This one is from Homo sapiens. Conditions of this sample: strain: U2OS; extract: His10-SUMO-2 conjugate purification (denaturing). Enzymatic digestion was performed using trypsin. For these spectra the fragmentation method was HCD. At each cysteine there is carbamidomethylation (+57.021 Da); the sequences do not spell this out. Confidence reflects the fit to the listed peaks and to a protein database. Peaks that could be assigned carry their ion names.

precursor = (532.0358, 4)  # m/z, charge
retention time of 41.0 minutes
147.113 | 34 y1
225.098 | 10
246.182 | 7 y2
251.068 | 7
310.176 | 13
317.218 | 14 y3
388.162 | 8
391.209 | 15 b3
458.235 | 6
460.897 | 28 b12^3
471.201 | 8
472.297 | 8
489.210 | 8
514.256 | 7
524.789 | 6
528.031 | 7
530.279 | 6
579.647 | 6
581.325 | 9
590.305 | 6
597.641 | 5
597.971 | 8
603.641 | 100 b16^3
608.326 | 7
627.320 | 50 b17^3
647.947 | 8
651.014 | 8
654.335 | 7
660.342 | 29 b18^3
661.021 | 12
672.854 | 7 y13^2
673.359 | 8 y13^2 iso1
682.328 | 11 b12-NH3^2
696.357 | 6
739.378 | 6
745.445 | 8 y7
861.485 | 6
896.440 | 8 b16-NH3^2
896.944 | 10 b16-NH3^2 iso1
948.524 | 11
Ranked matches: {"SRFFSRPSGRSDLTVDAVK": "90%"}
Modifications: none
Molecular formula: C92H149N29O29
Precursor mass error: +3.1 ppm
Intensity explained: 62%
Protein's organism: Homo sapiens
Neutral mass: 2124.114 Da
Order not shown by the fragments: S1-F3, F4-R6, P7-D12, L13-D16